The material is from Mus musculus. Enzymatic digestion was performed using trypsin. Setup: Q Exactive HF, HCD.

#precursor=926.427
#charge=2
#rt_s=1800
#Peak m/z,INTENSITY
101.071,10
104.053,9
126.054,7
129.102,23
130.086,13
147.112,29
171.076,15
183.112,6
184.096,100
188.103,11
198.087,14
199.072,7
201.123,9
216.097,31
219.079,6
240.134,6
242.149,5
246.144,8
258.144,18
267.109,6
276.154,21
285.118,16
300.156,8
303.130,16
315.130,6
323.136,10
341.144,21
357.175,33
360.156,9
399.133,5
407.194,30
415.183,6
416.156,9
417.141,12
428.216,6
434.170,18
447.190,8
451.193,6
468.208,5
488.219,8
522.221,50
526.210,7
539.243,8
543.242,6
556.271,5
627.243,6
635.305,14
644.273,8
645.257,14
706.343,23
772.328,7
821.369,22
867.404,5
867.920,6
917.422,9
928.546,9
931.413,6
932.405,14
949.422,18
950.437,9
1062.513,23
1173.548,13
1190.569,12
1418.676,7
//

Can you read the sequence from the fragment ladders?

The precursor has m/z 926.427 and charge 2+, which gives a neutral mass of 1850.839 Da.

From a start of water plus a proton (19.018), the y ions read from the C-terminal end:
y1 147.112: +128.094 = K
y2 276.154: +129.042 = E
y3 407.194: +131.040 = M
y4 522.221: +115.027 = D
y5 635.305: +113.084 = L/I
y6 706.343: +71.038 = A
y7 821.369: +115.026 = D
y8 949.422: +128.053 = Q
y9 1062.513: +113.091 = L/I
y10 1190.569: +128.056 = Q
y? 1418.676: +228.107 = a gap that may be D + L/I, or E + V, or M + P (this step gives no order)
Subtract the last y ion from the whole peptide (MH+): 433.17 = a gap of unknown composition

b series, read from the N-terminus, starting from a proton (1.007):
b2 216.097: +215.090 = a gap that may be N + T, or Q + S (this step gives no order)
b3 303.130: +87.033 = S
b4 434.170: +131.040 = M

Putting the steps together: {215.090}SM{228.107}QLQDALDMEK. This is not a full sequence. Read L as L or I.

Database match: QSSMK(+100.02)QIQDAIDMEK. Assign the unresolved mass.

QS accounts for the 215.090 gap (calc. 215.091).
K(+100.02) accounts for the 228.107 gap (calc. 228.111).
Peptide mass: 1850.839 Da (calculated).

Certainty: 0.99
Peak labels: 147.112 y1, 276.154 y2, 407.194 y3, 522.221 y4, 635.305 y5, 706.343 y6, 821.369 y7, 949.422 y8, 1062.513 y9, 1190.569 y10, 1418.676 y11, 216.097 b2, 303.130 b3, 434.170 b4, 129.102 y1-H2O, 130.086 y1-NH3, 258.144 y2-H2O, 931.413 y8-H2O, 932.405 y8-NH3, 1173.548 y10-NH3, 198.087 b2-H2O, 199.072 b2-NH3, 285.118 b3-H2O, 416.156 b4-H2O, 417.141 b4-NH3, 644.273 b5-H2O, 645.257 b5-NH3, 772.328 b6-H2O, 101.071 a1, 188.103 a2, 917.422 precursor-H2O^2, 219.079 SM internal, 242.149 QI internal, 300.156 DAI internal, 315.130 QDA internal, 357.175 K(+100.02)Q internal, 360.156 MK(+100.02) internal, 415.183 DAID internal, 428.216 IQDA internal, 447.190 SMK(+100.02) internal, 488.219 MK(+100.02)Q internal, 104.053 immonium M